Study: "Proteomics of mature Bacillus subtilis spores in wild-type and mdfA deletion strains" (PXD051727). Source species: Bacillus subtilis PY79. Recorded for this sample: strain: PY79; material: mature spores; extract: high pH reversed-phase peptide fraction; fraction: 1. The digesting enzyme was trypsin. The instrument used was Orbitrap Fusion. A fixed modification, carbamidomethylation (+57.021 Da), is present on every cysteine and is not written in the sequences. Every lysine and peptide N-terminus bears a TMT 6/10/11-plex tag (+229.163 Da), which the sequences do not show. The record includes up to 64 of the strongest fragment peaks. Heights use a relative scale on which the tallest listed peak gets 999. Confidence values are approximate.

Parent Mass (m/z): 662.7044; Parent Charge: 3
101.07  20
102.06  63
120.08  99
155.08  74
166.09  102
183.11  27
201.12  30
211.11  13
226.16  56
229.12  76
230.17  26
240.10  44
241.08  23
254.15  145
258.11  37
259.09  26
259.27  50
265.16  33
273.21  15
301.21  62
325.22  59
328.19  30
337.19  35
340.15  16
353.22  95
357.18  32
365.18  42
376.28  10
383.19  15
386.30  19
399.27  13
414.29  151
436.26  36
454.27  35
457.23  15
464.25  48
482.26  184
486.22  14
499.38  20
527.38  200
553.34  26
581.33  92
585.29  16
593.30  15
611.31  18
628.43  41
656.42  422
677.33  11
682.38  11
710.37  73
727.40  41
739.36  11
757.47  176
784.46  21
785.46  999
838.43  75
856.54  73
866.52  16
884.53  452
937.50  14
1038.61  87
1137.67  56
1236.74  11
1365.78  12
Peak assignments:
y1 +F	166.09
y2 +V	265.16
b1 +A	301.21
b2 +L	414.29
b3 +L	527.38
b4 +E	656.42
b5 +E	785.46
b6 +V	884.53
b8 +PG	1038.61
b9 +V	1137.67
b10 +V	1236.74
b11 +E	1365.78
b6-H2O	866.52
a1	273.21
a2	386.30
a3	499.38
a4	628.43
a5	757.47
a6	856.54
int. PG	155.08
int. EV-CO	201.12
int. EV-H2O	211.11
int. EV	229.12
int. EQ-H2O	240.10
int. EE-H2O	241.08
int. VPG	254.15
int. EQ	258.11
int. EE	259.09
int. VVE	328.19
int. VPGV	353.22
int. VEQ	357.18
int. EVPG	383.19
int. VEVE	457.23
int. PGVVE	482.26
int. EVEQ	486.22
int. PGVVEV	581.33
Imm-Q	101.07
Imm-E	102.06
Imm-F	120.08
cleaved tag	230.17
Leading candidate: ALLEEVPGVVEVEQVF
Reliability: 99%
Modifications: only the fixed ones; Calculated monoisotopic mass: 1985.0924 Da; Cleavages seen: 12 of 15; Protein match: Putative nitrogen fixation protein YutI (yutI, O32119); Protein positions: 96-111; Protein's organism: Bacillus subtilis; Order not fixed by the main ion series: P7-G8, V12-Q14